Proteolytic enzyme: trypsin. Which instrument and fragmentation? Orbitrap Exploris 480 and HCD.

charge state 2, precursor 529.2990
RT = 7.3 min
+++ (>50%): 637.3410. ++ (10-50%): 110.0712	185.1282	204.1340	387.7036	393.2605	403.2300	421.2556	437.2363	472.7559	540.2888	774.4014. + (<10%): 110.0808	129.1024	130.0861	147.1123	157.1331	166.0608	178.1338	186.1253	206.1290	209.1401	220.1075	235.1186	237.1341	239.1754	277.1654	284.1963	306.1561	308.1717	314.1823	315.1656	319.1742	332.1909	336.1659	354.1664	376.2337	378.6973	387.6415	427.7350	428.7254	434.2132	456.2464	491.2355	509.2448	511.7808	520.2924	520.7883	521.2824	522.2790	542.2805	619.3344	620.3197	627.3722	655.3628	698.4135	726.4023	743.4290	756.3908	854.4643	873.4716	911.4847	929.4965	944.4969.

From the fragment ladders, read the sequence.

Neutral precursor mass: 1056.583 Da, from m/z 529.2990 at charge 2+.

y series, C-terminal residue first, counted from water plus a proton (19.018):
y1 147.1123: +128.0945 = K
y2 204.1340: +57.0217 = G
y3 332.1909: +128.0569 = Q
y4 403.2300: +71.0391 = A
y5 540.2888: +137.0588 = H
y6 637.3410: +97.0522 = P
y7 774.4014: +137.0604 = H
y8 873.4716: +99.0702 = V
y9 944.4969: +71.0253 = A
Mass difference, last y ion to MH+: 113.09 = L/I

b ions in order from the N-terminus, measured from a proton (1.007):
b2 185.1282: +184.1209 = perhaps A + L/I (order unknown)
b3 284.1963: +99.0681 = V
b4 421.2556: +137.0593 = H
b6 655.3628: +234.1072 = perhaps A + Y, or F + S, or H + P (order unknown)
b7 726.4023: +71.0395 = A
b8 854.4643: +128.0620 = Q
b9 911.4847: +57.0204 = G
MH+ minus water minus the last b ion: 128.10 = K

Sequence matched: LAVHPHAQGK (theoretical mass 1056.583 Da). The masses do not tell L from I, so that choice is not read from the ladders.

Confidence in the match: 0.99
Peak identities: H immonium 110.0712, y1-H2O 129.1024, y1-NH3 130.0861, y1 147.1123, a2 157.1331, b2 185.1282, y2-H2O 186.1253, y2 204.1340, VH-CO internal 209.1401, HP internal 235.1186, VH internal 237.1341, b3 284.1963, PHA internal 306.1561, AVH internal 308.1717, y3-H2O 314.1823, y3-NH3 315.1656, y6 2+ 319.1742, y3 332.1909, y7 2+ 387.7036, a4 393.2605, y4 403.2300, b4 421.2556, b8 2+ 427.7350, y8-NH3 2+ 428.7254, PHAQ internal 434.2132, y8 2+ 437.2363, b9 2+ 456.2464, y9 2+ 472.7559, PHAQG internal 491.2355, precursor-H2O 2+ 520.2924, precursor-NH3 2+ 520.7883, y5 540.2888, y6-NH3 620.3197, a6 627.3722, y6 637.3410, b6 655.3628, a7 698.4135, b7 726.4023, y7 774.4014, b8 854.4643, y8 873.4716, b9 911.4847, y9 944.4969